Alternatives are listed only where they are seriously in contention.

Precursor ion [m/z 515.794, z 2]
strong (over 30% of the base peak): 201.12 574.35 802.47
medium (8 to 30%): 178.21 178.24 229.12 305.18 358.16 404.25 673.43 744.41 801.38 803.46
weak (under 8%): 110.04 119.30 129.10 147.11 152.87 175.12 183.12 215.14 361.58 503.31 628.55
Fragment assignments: 129.10 y1-H2O | 147.11 y1 | 201.12 a2 | 229.12 b2 | 305.18 y3 | 358.16 b3 | 404.25 y4 | 503.31 y5 | 574.35 y6 | 673.43 y7 | 802.47 y8
Putative IDs:
* DIEVAVVSAK (almost certain)
Modified residues: none
Chemical formula: C45H79N11O16
Share of listed intensity explained: 68%
Bond coverage: 7 of 9
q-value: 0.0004
Protein match: Uncharacterized protein (I4F81_009019, A0ACC3C939)

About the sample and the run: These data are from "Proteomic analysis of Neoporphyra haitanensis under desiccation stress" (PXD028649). Organism: Pyropia haitanensis. Experimental condition: material: thalli; treatment: hydrated (control). The peptides come from proteins digested with trypsin. MS/MS on Orbitrap Fusion Lumos, fragmentation by HCD.